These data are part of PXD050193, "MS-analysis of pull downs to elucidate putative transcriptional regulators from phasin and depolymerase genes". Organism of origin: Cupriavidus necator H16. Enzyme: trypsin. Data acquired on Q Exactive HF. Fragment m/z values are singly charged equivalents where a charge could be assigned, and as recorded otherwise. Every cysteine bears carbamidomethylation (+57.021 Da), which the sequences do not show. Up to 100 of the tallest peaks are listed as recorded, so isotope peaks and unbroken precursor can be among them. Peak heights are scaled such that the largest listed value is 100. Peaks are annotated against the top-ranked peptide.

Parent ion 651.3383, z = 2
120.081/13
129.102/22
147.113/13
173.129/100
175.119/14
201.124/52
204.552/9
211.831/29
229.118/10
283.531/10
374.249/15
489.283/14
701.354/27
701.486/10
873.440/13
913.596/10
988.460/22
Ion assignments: 175.12 y1 +R, 374.25 y3 +KA, 489.28 y4 +D, 701.35 y6 +PD, 873.44 y8 +TA, 988.46 y9 +D, 201.12 b2 +SL, 173.13 a2, 229.12 internal-LD
What it could be:
- SLLDTAPDDKAR (99%)
Formula: C54H92N16O21 | Theoretical neutral mass: 1300.6623 Da | Mass error: -0.2 ppm | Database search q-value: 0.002 | From protein: Phosphoenolpyruvate carboxylase (ppc, Q0K7M4) | Residues: 863-874